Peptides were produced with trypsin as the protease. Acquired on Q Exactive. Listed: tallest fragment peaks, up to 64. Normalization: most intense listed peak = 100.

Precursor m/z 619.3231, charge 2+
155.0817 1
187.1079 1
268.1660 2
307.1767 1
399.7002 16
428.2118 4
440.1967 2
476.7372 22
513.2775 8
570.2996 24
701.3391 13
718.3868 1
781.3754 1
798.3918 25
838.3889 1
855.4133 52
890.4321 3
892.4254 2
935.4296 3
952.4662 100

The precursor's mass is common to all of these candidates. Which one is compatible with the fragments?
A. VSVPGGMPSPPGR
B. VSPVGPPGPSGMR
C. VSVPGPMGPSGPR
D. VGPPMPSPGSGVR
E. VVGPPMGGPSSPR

Which one? C, VSVPGPMGPSGPR. Matches among the b and y ions: 8 for A, 6 for B, 10 for C, 0 for D and 0 for E.

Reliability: 99%
Explained peaks:
513.2775	y5
570.2996	y6
701.3391	y7
798.3918	y8
399.7002	y8^2
855.4133	y9
428.2118	y9^2
952.4662	y10
476.7372	y10^2
187.1079	b2
838.3889	y9-NH3
268.1660	b3-H2O
155.0817	PG internal
440.1967	PGPMG internal